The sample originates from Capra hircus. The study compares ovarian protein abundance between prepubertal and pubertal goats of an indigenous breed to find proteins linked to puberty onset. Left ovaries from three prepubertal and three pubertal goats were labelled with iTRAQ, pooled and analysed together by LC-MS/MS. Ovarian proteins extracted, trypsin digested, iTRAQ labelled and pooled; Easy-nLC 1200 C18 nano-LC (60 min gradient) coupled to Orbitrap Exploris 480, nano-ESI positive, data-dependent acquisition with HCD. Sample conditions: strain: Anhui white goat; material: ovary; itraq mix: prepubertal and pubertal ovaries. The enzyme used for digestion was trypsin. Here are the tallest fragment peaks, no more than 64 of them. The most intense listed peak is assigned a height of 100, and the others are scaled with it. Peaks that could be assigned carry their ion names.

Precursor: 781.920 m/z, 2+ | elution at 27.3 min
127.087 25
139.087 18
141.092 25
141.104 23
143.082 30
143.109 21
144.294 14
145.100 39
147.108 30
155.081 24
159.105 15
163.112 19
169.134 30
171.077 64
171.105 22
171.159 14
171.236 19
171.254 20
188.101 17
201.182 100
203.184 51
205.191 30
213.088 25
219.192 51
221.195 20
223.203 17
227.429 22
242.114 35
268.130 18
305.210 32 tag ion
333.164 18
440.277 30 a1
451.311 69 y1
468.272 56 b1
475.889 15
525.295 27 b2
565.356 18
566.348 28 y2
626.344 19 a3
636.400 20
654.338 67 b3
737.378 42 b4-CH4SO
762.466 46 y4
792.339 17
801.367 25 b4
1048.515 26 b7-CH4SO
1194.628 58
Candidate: [iTRAQ8plex]-YGEM[Oxidation]PVDK[iTRAQ8plex]
Confidence in the match: high, 99%
Mods: an iTRAQ 8-plex tag on the N-terminus, oxidation on M4 and an iTRAQ 8-plex tag on K8
Elemental formula: C55[13C]14H111N15[15N]2O21S
Calculated monoisotopic mass: 1561.8272 Da
Intensity explained: 32%
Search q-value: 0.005
Taxon: Capra hircus
Precursor neutral mass: 1561.825 Da
Residues the ladder does not order: P5-V6